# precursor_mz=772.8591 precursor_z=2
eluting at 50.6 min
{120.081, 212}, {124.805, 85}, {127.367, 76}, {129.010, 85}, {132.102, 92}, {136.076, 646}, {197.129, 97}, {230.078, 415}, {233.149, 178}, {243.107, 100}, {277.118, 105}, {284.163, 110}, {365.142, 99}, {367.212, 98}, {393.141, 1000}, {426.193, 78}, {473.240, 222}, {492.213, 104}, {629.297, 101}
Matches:
1. NDYVPVFESSSSTL	0.85
2. something else	0.15
PTMs: none
Elemental formula: C68H101N15O26
Precursor error: -0.4 ppm
Matched intensity: 81%
Backbone bonds with an ion: 5 of 13
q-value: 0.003
From protein: CUB and zona pellucida-like domain-containing protein 1 (CUZD1, Q86UP6)
Precursor neutral mass: 1543.704 Da
Order taken from the database: N1-D2, P5-S12
Assigned peaks: 120.081 is imm. F, 132.102 is y1, 136.076 is imm. Y, 197.129 is int. VP, 230.078 is b2, 233.149 is y2, 277.118 is int. FE, 365.142 is a3, 393.141 is b3, 473.240 is int. PVFE, 492.213 is b4

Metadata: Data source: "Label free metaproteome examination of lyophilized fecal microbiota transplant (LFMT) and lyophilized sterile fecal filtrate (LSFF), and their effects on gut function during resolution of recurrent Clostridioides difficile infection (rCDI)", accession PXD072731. The sample is from Homo sapiens. The peptides come from proteins digested with trypsin. MS/MS on Orbitrap Exploris 480, fragmentation by HCD.